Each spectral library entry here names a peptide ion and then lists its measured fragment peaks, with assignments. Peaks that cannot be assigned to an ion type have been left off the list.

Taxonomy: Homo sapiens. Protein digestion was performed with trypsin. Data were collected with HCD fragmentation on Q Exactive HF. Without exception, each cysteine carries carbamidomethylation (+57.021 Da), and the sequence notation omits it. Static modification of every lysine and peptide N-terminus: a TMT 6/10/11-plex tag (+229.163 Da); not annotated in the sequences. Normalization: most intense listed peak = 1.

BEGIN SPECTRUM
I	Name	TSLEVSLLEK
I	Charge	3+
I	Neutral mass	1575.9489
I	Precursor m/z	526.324
m/e, abundance, assignment
169.097, 0.047, internal VS-H2O
173.129, 0.128, internal SL-CO
183.113, 0.037, internal SL-H2O
187.108, 0.022, internal VS
201.123, 0.048, internal SL
215.139, 0.035, internal LE-CO
230.171, 0.259, tag ion
243.134, 0.019, internal LE
303.223, 0.024, a1
331.218, 0.071, b1
376.276, 0.524, y1
390.255, 0.032, a2
400.239, 0.034, b2-H2O
418.250, 0.258, b2
487.308, 0.114, y2-H2O
503.339, 0.122, a3
505.318, 0.690, y2
513.324, 0.043, b3-H2O
531.334, 0.371, b3
618.403, 0.379, y3
632.382, 0.168, a4
642.366, 0.017, b4-H2O
660.377, 1.000, b4
731.450, 0.042, a5
731.487, 0.058, y4
759.445, 0.232, b5
818.481, 0.040, a6
818.519, 0.036, y5
828.467, 0.448, b6-H2O
846.477, 0.233, b6
941.550, 0.029, b7-H2O
959.560, 0.021, b7
END SPECTRUM
Est. probability: 99%

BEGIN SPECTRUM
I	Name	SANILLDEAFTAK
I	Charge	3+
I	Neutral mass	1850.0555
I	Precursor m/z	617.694
m/e, abundance, assignment
120.081, 1.000, imm. F
230.170, 0.685, tag ion
376.276, 0.874, y1
447.313, 0.396, y2
502.282, 0.750, b3
548.361, 0.326, y3
587.371, 0.258, a4
615.367, 0.983, b4
695.429, 0.200, y4
728.450, 0.532, b5
766.466, 0.082, y5
841.536, 0.089, b6
956.561, 0.164, b7
END SPECTRUM
Est. probability: 99%

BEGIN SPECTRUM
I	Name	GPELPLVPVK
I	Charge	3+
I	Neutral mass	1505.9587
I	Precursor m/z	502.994
m/e, abundance, assignment
169.134, 0.177, internal VP-CO
183.149, 0.106, internal LP-CO
197.129, 0.034, internal VP
211.144, 0.070, internal LP
230.170, 0.403, tag ion
286.702, 0.095, y3 2+
287.192, 0.085, b1
359.249, 0.020, y1-NH3
376.276, 0.651, y1
384.245, 0.017, b2
475.344, 0.319, y2
485.292, 0.127, a3
513.287, 0.701, b3
572.397, 0.623, y3
598.376, 0.187, a4
608.360, 0.017, b4-H2O
626.371, 1.000, b4
671.466, 0.039, y4
723.424, 0.160, b5
808.513, 0.173, a6
836.508, 0.193, b6
END SPECTRUM
Est. probability: 99%

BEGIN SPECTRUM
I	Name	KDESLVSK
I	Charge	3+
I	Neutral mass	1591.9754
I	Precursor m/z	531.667
m/e, abundance, assignment
230.170, 1.000, tag ion
294.218, 0.068, b1 2+
351.731, 0.674, b2 2+
376.276, 0.296, y1
416.252, 0.297, b3 2+
450.763, 0.059, b4-H2O 2+
459.768, 0.527, b4 2+
463.307, 0.613, y2
516.310, 0.267, b5 2+
562.376, 0.320, y3
565.844, 0.100, b6 2+
675.460, 0.116, y4
702.455, 0.121, b2
762.492, 0.143, y5
831.496, 0.048, b3
873.524, 0.051, y6-H2O
890.534, 0.046, a4
891.533, 0.169, y6
918.528, 0.131, b4
1003.619, 0.131, a5
1006.561, 0.076, y7
1031.611, 0.098, b5
END SPECTRUM
Est. probability: 99%